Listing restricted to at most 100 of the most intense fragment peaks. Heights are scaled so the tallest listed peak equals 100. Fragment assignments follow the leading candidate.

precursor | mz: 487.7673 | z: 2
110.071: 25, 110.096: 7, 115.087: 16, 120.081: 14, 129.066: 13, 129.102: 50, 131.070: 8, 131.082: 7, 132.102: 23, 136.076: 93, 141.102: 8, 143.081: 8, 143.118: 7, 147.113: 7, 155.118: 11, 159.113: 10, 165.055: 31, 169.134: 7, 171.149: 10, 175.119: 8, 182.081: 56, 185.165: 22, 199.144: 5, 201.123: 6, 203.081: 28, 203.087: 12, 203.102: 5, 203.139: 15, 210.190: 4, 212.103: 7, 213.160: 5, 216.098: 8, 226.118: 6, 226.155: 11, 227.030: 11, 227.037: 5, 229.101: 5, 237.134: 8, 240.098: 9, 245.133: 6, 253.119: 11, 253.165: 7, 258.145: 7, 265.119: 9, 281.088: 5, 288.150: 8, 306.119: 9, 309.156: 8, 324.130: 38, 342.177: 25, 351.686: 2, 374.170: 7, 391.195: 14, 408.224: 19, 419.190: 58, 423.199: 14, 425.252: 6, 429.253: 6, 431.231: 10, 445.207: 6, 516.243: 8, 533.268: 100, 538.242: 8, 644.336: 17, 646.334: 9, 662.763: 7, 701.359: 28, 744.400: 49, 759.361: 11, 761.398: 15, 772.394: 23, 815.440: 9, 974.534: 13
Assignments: 132.102 (y1), 203.139 (y2), 288.150 (b2), 342.177 (b6-H2O 2+), 391.195 (a3), 419.190 (b3), 516.243 (b4), 644.336 (b5), 701.359 (b6), 744.400 (a7), 772.394 (b7), 974.534 (precursor)
Assignment: RMMPKGAAL
Match confidence: 99%
Mods: none | Monoisotopic mass: 973.5201 Da | Precursor mass error: -0.1 ppm | Cleavages seen: 7 of 8 | From protein: Adenosine deaminase 2 (ADA2, Q9NZK5) | Taxon: Homo sapiens | Order taken from the database: R1-M2

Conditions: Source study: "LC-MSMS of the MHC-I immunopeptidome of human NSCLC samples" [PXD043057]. The specimen is from Homo sapiens. Sample conditions: material: lung tumor tissue; clinical group: non-small cell lung carcinoma; extract: MHC class I immunoprecipitation (W6/32), eluted peptides. The peptides were measured without protease digestion. The instrument in this experiment was orbitrap.